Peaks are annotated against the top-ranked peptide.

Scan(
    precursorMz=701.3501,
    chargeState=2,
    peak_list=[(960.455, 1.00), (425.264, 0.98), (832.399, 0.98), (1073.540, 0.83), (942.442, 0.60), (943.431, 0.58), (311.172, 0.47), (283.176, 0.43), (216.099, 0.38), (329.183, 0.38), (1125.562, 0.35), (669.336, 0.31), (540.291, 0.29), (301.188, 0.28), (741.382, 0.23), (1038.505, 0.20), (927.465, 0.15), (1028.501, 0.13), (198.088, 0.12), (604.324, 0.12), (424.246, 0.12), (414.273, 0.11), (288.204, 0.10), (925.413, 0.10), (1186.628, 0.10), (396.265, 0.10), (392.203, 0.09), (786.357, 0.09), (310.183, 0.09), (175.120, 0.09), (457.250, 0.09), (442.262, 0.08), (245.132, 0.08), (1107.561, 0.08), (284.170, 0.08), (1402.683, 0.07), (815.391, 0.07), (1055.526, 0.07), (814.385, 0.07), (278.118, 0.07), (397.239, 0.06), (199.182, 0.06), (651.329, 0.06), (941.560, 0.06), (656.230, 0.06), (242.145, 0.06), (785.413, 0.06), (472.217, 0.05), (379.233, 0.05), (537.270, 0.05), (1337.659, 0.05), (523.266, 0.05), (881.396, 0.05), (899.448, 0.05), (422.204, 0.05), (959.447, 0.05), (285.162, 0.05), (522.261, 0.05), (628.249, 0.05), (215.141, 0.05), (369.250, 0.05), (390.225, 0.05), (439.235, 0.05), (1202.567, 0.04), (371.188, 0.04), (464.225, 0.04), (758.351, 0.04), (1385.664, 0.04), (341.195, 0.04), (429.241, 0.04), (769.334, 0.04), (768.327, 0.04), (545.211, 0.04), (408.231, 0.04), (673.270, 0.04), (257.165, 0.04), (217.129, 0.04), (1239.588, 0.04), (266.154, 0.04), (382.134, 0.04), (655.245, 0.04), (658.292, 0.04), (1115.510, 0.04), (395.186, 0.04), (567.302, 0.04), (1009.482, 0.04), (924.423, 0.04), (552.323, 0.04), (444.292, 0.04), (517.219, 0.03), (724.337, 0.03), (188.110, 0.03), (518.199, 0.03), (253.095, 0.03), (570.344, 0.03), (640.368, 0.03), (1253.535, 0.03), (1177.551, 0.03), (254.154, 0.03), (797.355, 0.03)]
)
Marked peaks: 175.120 is y1 +R; 288.204 is y2 +L; 425.264 is y3 +H; 540.291 is y4 +D; 669.336 is y5 +E; 832.399 is y6 +Y; 960.455 is y7 +Q; 1073.540 is y8 +I; 537.270 is y8^2; 1186.628 is y9 +L; 216.099 is b3 +GGT; 329.183 is b4 +L; 523.266 is y4-NH3; 651.329 is y5-H2O; 814.385 is y6-H2O; 942.442 is y7-H2O; 943.431 is y7-NH3; 472.217 is y7-NH3^2; 1055.526 is y8-H2O; 198.088 is b3-H2O; 311.172 is b4-H2O; 959.447 is b9-H2O; 301.188 is a4; 215.141 is internal TL; 253.095 is internal DH; 382.134 is internal EDH
Best candidate: GGTLIQYEDHLR
ID confidence: near certain, 99%
Alternatives: nothing close
Molecular formula: C61H96N18O20; Calculated mass: 1400.7048 Da; Mass error: -13.7 ppm; Backbone bonds with an ion: 9 of 11; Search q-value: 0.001; Protein match: UTP--glucose-1-phosphate uridylyltransferase (UGP2, A0A671WT44); Location: 290-301; Measured neutral mass: 1400.686 Da; Residues the ladder does not order: G1-T3

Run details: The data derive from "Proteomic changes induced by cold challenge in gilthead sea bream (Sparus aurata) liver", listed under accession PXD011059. The sample originates from Sparus aurata. Conditions of this sample: material: liver (pool of three fish); time: t1 (end of 4-week cooling to 11 °C); medium: experimental feed formulation; setting: recirculating aquaculture system tanks; extract: urea/thiourea/CHAPS protein extract, filter-aided tryptic digest. Protease for the digest: trypsin. These spectra were measured on Q-Tof Ultima.